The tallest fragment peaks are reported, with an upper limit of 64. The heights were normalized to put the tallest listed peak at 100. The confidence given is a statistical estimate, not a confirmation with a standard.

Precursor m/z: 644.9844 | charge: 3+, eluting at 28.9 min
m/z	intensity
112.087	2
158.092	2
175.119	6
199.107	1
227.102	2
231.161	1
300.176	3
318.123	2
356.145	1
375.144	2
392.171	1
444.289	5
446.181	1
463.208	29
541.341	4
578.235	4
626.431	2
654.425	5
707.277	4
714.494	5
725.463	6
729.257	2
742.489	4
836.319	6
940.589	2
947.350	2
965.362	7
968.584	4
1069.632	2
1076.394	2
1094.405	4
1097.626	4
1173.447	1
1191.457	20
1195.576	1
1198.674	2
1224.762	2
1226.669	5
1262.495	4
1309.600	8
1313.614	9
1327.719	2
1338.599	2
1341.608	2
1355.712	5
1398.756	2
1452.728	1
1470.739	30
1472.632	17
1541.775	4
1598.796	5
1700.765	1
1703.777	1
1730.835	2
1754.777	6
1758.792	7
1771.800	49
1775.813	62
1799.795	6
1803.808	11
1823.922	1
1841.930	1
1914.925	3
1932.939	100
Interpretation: (tmtpro)-RPLAPEEEEDAGC(cam)R
Confidence in the match: 0.99
Not ruled out: none
Modified residues: a TMTpro tag on the N-terminus and carbamidomethylation on C13
Elemental formula: C73[13C]7H130N22[15N]2O29S
Calculated monoisotopic mass: 1931.9332 Da
Mass error: -0.9 ppm
Intensity explained: 62%
Backbone bonds with an ion: 12 of 13
Protein match: Protein FAM131B (Fam131b, Q568Z1)
Position in protein: 278-291
Protein's organism: Rattus norvegicus
Precursor neutral mass: 1931.931 Da
Assignments: 112.087 = Imm-R-17; 158.092 = y1-17; 175.119 = y1; 231.161 = b1(2+); 318.123 = y2-17; 356.145 = PEE internal; 375.144 = y3-17; 392.171 = y3; 446.181 = y4-17; 463.208 = y4; 541.341 = b2-17; 578.235 = y5; 654.425 = b3-17; 707.277 = y6; 714.494 = a4; 725.463 = b4-17; 729.257 = PEEEED internal; 742.489 = b4; 836.319 = y7; 940.589 = a6; 947.350 = y8-18; 965.362 = y8; 968.584 = b6; 1069.632 = a7; 1076.394 = y9-18; 1094.405 = y9; 1097.626 = b7; 1173.447 = y10-18; 1191.457 = y10; 1198.674 = a8; 1226.669 = b8; 1262.495 = y11; 1327.719 = a9; 1355.712 = b9; 1452.728 = b10-18; 1470.739 = b10; 1472.632 = y13; 1541.775 = b11; 1598.796 = b12; 1932.939 = precursor

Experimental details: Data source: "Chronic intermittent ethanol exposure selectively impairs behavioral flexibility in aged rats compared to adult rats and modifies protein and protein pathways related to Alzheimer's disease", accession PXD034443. Derived from Rattus norvegicus. Recorded for this sample: material: hippocampus; time: aged (70 weeks old at start); tmt mix: ethanol gavage and water gavage rats; fraction: 10. Enzyme: trypsin. Acquisition was done on Q Exactive HF.